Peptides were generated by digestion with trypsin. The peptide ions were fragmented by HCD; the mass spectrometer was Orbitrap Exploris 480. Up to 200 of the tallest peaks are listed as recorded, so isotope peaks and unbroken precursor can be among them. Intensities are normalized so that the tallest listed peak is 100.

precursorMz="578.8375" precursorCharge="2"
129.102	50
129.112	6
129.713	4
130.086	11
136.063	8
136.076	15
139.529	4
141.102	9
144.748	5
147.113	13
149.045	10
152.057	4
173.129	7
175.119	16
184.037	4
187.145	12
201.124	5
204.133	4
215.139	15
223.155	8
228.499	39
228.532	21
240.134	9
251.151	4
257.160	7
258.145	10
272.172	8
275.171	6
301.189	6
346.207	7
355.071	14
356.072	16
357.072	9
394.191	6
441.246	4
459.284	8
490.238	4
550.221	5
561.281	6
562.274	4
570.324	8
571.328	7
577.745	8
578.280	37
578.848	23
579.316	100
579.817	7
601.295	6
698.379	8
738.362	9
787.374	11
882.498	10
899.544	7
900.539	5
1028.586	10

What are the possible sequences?
KEQALQLAQK
Posterior probability: 0.99

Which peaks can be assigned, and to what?
y1 147.113, y2 275.171, y3 346.207, y4 459.284, y8 899.544, y9 1028.586, b2 258.145, b5 570.324, b6 698.379, b8 882.498, y1-H2O 129.102, y1-NH3 130.086, y2-H2O 257.160, b2-H2O 240.134, QALQ internal 441.246

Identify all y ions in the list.
y1, y2, y3, y4, y8 and y9.

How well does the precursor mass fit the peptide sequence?
m/z (calc) = 578.8379; error = -0.6 ppm.

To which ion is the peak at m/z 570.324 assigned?
m/z 570.324 is identified as b5, representing the first 5 residues (KEQAL), charge 1+.